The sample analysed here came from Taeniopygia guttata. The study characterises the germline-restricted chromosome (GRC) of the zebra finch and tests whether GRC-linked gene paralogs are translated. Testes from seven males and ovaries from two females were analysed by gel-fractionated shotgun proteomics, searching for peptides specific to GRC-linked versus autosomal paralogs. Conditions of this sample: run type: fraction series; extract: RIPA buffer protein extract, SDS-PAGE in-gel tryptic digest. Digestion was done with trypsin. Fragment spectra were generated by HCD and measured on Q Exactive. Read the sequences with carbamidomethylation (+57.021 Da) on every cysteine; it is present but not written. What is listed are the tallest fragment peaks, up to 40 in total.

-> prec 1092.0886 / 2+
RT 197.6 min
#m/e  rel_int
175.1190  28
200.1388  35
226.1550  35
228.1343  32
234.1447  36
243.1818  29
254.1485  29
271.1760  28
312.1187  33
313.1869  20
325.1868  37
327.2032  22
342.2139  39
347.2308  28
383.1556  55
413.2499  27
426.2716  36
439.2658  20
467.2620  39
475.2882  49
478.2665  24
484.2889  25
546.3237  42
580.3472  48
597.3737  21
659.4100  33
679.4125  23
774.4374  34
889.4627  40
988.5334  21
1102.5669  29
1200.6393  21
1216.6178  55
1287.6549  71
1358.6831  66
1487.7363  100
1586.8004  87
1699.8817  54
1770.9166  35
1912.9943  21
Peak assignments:
1487.7363: y15
1586.8004: y16
1287.6549: y13
1358.6831: y14
1216.6178: y12
1699.8817: y17
475.2882: y5
580.3472: b6-NH3
546.3237: y6
889.4627: y9
467.2620: b5-NH3
342.2139: b3
325.1868: b3-NH3
234.1447: y2
1770.9166: y18
774.4374: y8
659.4100: y7
254.1485: b2-NH3
1102.5669: y11
243.1818: a2
347.2308: y3
271.1760: b2
413.2499: b4
484.2889: b5
679.4125: b7-NH3
327.2032: int(AAAL)
597.3737: b6
988.5334: y10
1912.9943: y20
313.1869: int(VAAA)
Putative peptide: [+43.0058]-KVAAALVEAANNVDDLAGALSK
P(correct): 85%
Also possible: anything else, probability 15%
Elemental formula: C93H159N27O33
Theoretical neutral mass: 2182.1594 Da
Intensity explained: 79%
Cleavages seen: 18 of 21
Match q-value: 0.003
Neutral mass: 2182.163 Da
Residues the ladder does not order: K1-V2, G18-A19, S21-K22